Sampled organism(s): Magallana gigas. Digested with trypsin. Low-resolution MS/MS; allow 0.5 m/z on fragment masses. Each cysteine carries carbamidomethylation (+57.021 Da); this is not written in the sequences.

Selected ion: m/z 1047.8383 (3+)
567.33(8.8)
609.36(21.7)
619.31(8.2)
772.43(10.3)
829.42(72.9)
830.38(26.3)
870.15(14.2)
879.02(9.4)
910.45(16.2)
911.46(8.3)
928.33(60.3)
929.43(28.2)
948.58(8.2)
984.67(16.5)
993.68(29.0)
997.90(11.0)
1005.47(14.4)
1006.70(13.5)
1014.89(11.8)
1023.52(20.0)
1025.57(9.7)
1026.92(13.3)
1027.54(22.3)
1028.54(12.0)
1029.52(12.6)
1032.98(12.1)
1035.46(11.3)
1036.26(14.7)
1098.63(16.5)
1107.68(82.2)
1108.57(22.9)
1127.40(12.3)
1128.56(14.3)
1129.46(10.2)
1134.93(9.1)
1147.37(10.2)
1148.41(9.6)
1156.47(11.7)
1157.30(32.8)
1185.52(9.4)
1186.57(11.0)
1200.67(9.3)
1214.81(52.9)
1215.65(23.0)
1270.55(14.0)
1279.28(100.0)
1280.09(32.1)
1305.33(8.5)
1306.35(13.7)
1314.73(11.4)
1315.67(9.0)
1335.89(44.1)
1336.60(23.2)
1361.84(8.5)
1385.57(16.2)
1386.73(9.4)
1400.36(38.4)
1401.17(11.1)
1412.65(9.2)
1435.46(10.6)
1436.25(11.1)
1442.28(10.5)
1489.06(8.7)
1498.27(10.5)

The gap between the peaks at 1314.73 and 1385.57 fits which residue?
A difference of 70.84 is observed; it matches alanine (A), residue mass 71.04.

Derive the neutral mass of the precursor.
The m/z less the proton mass (1.00728), all multiplied by 3, is 3140.493 Da.

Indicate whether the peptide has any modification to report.
No, none to report.

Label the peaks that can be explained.
y5+: 609.36
y6+ +Y: 772.43
y9+ +VVG: 1027.54
y10+ +A: 1098.63
y12+ +ES: 1314.73
y13+ +A: 1385.57
y18++: 993.68
y22++: 1214.81
y23++ +E: 1279.28
y24++ +I: 1335.89
y25++ +E: 1400.36
b11+: 1156.47
b16++: 879.02
b28++: 1498.27
b6-H2O+: 567.33
b10-H2O+: 1023.52
a11+: 1128.56
y7+ or b8+: 829.42
b9-H2O+ or y8-H2O+: 910.45
b9+ or y8+: 928.33
y20++ or b21++: 1107.68
y21++ or b22++: 1157.30
y11+ or b23++: 1185.52
y9+ isotope: 1028.54
y13+ isotope: 1386.73

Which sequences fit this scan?
LGTAEIEDVLDDQEEVAESAVVGYPHDIK
Confidence: 0.99

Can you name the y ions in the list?
y5, y6, y9, y10, y12, y13, y18, y22, y23, y24 and y25.

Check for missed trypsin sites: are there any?
Missed cleavages: none.